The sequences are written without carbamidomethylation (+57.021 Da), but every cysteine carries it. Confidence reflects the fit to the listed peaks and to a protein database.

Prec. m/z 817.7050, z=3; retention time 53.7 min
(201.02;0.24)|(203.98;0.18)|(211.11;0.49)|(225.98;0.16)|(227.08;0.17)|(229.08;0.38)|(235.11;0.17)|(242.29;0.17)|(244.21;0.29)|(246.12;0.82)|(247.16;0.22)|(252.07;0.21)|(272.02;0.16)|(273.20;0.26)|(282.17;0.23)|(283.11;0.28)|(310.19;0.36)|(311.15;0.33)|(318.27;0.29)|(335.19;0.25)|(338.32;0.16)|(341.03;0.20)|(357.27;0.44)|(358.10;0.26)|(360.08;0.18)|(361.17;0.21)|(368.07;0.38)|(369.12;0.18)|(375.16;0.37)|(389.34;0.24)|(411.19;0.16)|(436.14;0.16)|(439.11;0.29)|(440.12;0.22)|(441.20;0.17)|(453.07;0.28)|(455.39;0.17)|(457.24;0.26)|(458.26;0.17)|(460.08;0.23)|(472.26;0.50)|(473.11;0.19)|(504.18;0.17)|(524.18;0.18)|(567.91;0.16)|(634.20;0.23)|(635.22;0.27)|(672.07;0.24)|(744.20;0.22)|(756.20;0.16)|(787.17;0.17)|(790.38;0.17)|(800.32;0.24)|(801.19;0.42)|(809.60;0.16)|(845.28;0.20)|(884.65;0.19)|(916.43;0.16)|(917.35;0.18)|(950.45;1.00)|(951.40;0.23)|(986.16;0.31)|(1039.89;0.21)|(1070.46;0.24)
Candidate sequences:
* MNEPLVFMFSGQGSQYYHMGK, 0.90
PTMs: none; Theoretical neutral mass: 2450.0857 Da; Error: +3.0 ppm; Measured neutral mass: 2450.093 Da
Annotated peaks:
| m/z | ion |
|---|---|
| 229.08 | b2-NH3 |
| 246.12 | b2 |
| 335.19 | y3 |
| 375.16 | b3 |
| 472.26 | y4 |
| 473.11 | y4 isotope |
| 635.22 | y5 |
| 672.07 | y12(2+) |
| 884.65 | y15(2+) |
| 1070.46 | y9 |

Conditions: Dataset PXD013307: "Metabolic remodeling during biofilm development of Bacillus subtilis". The sample under study is from Bacillus subtilis subsp. subtilis NCIB 3610 = ATCC 6051 = DSM 10. Conditions of this sample: strain: NCIB 3610; material: pellicle biofilm cells; time: 28 h. Digested with trypsin. Fragmentation by HCD. Fragment m/z values are accurate only to about 0.5.